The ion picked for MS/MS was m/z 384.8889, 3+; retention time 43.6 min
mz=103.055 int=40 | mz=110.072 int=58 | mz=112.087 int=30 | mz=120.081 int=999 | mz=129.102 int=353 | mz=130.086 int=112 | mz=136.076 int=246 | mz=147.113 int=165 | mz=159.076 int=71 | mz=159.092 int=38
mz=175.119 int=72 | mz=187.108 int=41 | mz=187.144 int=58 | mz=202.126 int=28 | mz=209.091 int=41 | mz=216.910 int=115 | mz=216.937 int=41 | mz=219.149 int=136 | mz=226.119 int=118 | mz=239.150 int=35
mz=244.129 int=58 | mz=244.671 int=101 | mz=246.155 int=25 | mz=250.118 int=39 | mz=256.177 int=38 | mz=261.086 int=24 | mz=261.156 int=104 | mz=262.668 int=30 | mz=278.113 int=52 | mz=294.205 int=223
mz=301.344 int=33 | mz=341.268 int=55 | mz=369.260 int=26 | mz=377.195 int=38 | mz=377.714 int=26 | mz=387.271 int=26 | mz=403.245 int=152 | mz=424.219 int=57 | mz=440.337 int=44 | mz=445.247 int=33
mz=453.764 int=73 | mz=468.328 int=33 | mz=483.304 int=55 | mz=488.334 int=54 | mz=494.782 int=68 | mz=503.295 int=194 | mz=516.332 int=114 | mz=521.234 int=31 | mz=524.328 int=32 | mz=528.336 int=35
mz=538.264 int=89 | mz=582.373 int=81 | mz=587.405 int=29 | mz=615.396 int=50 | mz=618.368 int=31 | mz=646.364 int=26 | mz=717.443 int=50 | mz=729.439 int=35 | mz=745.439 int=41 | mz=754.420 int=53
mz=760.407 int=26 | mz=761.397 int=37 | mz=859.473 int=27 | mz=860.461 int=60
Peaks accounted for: y1 147.113; y2 261.156; y3 424.219; y4 538.264; y7(2+) 453.764; y8(2+) 503.295; b3 403.245; b3(2+) 202.126; b4 516.332; b5 615.396; b6 729.439; y1-H2O 129.102; y1-NH3 130.086; y2-NH3 244.129; y4-NH3 521.234; y7-NH3(2+) 445.247; a2 219.149; a4 488.334; a5 587.405; internal NY-CO 250.118; internal VR 256.177; internal NY 278.113; internal VRL 369.260; internal VRLV 468.328; internal RLVN 483.304; Imm-R-NH3 112.087; Imm-F 120.081; Imm-Y 136.076
Suggested sequence: FVRLVNYNK
Confidence: 99%
Mods: none
Protein match: T-complex protein 11-like protein 1 (Tcp11l1, Q8BTG3)
Protein positions: 483-491

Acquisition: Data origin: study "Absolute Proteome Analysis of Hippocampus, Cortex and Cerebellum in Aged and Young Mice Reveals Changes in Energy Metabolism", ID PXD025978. Sample: Mus musculus. Brain regions lysed in SDS; MED FASP digestion with LysC then trypsin without cysteine alkylation; LC-MS/MS on Q Exactive HF; MaxQuant analysis with total protein approach quantification. Sample details: strain: C57BL/10J; extract: SDS lysate, MED FASP LysC and trypsin digest. Enzymatic digestion was performed using trypsin. MS2 spectra: HCD, acquired on Q Exactive HF.